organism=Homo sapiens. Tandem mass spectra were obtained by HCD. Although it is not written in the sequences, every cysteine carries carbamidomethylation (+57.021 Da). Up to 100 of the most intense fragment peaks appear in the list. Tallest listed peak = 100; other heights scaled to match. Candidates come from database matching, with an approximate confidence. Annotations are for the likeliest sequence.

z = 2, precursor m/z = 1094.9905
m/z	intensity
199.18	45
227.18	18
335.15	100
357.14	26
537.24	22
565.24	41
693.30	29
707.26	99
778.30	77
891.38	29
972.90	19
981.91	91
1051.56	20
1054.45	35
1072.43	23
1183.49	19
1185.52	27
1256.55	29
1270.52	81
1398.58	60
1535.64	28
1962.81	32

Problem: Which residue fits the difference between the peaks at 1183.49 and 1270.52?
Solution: Observed difference: 87.03. Matching residue: serine (S). Residue mass: 87.03.

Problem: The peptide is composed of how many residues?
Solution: The peptide has 19 residues.

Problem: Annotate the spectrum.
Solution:
y_2 +CR	335.15
y_5 +PCD	707.26
y_6 +A	778.30
y_7 +I	891.38
y_8 +Y	1054.45
y_9 +E	1183.49
y_10 +S	1270.52
y_11 +Q	1398.58
y_12 +H	1535.64
y_17	1962.81
y_17^2	981.91
b_2 +II	227.18
y_17-H2O^2	972.90
a_2	199.18
internal-PSGD	357.14
internal-PSGDAH	565.24

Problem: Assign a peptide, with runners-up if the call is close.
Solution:
* IIPSGDAHQSEYIAPCDCR, firm, 99%